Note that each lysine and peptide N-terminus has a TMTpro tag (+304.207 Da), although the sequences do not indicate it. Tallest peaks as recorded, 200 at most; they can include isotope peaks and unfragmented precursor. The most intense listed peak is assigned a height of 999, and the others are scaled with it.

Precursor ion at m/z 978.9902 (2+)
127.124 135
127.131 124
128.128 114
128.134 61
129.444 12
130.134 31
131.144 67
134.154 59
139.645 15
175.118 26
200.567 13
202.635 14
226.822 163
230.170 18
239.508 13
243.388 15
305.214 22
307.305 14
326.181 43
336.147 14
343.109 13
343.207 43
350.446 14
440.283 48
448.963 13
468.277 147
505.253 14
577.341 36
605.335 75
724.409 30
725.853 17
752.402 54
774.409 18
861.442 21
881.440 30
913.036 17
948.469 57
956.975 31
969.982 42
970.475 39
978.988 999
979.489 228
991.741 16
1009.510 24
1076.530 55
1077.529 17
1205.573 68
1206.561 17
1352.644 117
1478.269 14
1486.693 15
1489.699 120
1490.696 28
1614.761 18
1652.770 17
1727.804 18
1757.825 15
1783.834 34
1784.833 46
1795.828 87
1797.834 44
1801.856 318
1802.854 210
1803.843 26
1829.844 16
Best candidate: YHFEQSSTTTQPAR, confident
Modified residues: only the fixed ones | Elemental formula: C79[13C]7H130N22[15N]2O28 | Calculated monoisotopic mass: 1955.9662 Da | Intensity explained: 69% | Observed mass: 1955.966 Da
Matched peaks: 175.118 y1+ | 343.207 y3+ | 774.409 y7+ | 861.442 y8+ | 948.469 y9+ | 1076.530 y10+ | 1205.573 y11+ | 1352.644 y12+ | 1489.699 y13+ | 468.277 b1+ | 605.335 b2+ | 752.402 b3+ | 881.440 b4+ | 1009.510 b5+ | 1486.693 b10+ | 1614.761 b11+ | 326.181 y3-NH3+ | 440.283 a1+ | 577.341 a2+ | 724.409 a3+ | 969.982 prec-H2O++ | 978.988 prec++ | 305.214 whole tag | 127.124 reporter | 127.131 reporter | 128.128 reporter | 128.134 reporter | 130.134 reporter | 131.144 reporter | 134.154 reporter | 979.489 prec++ 13C | 1077.529 y10+ 13C | 1490.696 y13+ 13C

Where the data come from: The proteins underwent trypsin digestion. The instrument used was Orbitrap Fusion Lumos.